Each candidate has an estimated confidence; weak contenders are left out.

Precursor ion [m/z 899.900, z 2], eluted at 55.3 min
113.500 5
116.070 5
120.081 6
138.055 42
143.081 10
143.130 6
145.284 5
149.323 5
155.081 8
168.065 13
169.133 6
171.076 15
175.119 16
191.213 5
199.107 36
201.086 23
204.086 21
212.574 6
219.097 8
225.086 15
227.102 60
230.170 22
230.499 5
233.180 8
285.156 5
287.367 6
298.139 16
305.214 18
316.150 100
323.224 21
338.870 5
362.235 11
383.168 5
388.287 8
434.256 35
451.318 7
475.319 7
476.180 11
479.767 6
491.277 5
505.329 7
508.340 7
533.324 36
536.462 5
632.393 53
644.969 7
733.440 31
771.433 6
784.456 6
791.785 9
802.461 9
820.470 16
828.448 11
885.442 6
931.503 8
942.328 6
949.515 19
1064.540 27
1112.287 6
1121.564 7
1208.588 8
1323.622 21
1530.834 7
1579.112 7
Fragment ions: 219.10 [y2+] | 316.15 [y3+] | 476.18 [y4+] | 434.26 [b1+] | 533.32 [b2+] | 632.39 [b3+] | 733.44 [b4+] | 820.47 [b5+] | 949.52 [b6+] | 1064.54 [b7+] | 1121.56 [b8+] | 1208.59 [b9+] | 1323.62 [b10+] | 201.09 [y2-H2O+] | 298.14 [y3-H2O+] | 802.46 [b5-H2O+] | 931.50 [b6-H2O+] | 505.33 [a2+] | 199.11 [int(PE-CO)] | 227.10 [int(PE)] | 305.21 [cleaved tag]
Leading candidate: (tmtpro)-EVVTSEDGSDC(cam)PEA
Estimated confidence: high, 99%
Molecular formula: C66[13C]7H116N16[15N]2O32S
Monoisotopic mass: 1797.7899 Da
Matched intensity: 58%
Bond coverage: 12 of 13
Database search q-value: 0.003
From protein: Fibrinogen alpha chain (FGA, P02671)
Protein's organism: Homo sapiens
Measured neutral mass: 1797.785 Da
Termini: one end was not made by the enzyme
Stretches of unproven order: E13-A14

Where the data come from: The sample comes from Homo sapiens. Cleaved with trypsin. Instrument = Orbitrap Exploris 480; fragmentation = HCD.